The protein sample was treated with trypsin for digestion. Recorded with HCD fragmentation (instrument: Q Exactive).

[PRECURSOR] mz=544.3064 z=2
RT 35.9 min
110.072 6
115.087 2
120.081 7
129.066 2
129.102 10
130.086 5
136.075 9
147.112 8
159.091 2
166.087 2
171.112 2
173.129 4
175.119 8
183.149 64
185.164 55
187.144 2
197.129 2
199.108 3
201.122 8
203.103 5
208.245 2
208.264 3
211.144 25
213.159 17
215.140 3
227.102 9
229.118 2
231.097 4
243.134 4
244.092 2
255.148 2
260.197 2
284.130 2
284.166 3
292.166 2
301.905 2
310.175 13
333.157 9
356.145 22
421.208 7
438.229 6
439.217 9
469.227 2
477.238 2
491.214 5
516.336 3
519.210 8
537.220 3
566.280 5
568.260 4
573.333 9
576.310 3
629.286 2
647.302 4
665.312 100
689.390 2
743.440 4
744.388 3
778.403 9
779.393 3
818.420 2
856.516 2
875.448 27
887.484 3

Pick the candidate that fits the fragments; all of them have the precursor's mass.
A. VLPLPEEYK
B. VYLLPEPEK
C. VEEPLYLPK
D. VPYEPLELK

A

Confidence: confident, 99%
Peak labels:
| m/z | ion |
|---|---|
| 129.10 | y1-H2O |
| 130.09 | y1-NH3 |
| 136.08 | imm(Y) |
| 147.11 | y1 |
| 183.15 | internal LP-CO |
| 185.16 | a2 |
| 199.11 | internal PE-CO |
| 211.14 | internal LP |
| 213.16 | b2 |
| 227.10 | internal PE |
| 292.17 | y2-H2O |
| 310.18 | y2 |
| 333.16 | y5^2 |
| 356.15 | internal PEE |
| 421.21 | y3-H2O |
| 438.23 | y7^2 |
| 439.22 | y3 |
| 469.23 | internal LPEE |
| 519.21 | internal PEEY |
| 566.28 | internal PLPEE |
| 568.26 | y4 |
| 647.30 | y5-H2O |
| 665.31 | y5 |
| 778.40 | y6 |
| 875.45 | y7 |